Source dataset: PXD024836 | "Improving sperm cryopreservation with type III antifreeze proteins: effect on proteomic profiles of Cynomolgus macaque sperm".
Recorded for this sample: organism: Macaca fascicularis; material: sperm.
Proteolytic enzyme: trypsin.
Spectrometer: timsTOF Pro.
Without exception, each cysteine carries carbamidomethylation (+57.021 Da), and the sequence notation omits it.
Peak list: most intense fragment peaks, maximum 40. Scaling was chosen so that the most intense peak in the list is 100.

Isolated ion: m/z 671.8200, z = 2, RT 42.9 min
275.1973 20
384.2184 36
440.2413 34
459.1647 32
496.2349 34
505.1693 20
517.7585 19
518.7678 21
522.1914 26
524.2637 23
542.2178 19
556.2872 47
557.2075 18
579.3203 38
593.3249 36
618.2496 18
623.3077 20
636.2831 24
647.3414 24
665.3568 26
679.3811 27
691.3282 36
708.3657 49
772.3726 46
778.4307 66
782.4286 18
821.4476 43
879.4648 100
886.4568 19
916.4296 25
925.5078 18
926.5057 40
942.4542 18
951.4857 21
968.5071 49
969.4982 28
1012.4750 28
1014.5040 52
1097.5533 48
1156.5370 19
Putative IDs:
1) MNEFLENFKK(carb) (confidence 55%)
2) MNEFLENFK(carb)K (confidence 30%)
Positional isomers that this scan does not fully resolve.
Neutral mass: 1341.625 Da
Annotation (best match): 505.1693 [b4-NH3], 522.1914 [b4], 579.3203 [y4], 618.2496 [b5-NH3], 691.3282 [y5-NH3], 708.3657 [y5], 821.4476 [y6], 951.4857 [y7-NH3], 968.5071 [y7], 1097.5533 [y8]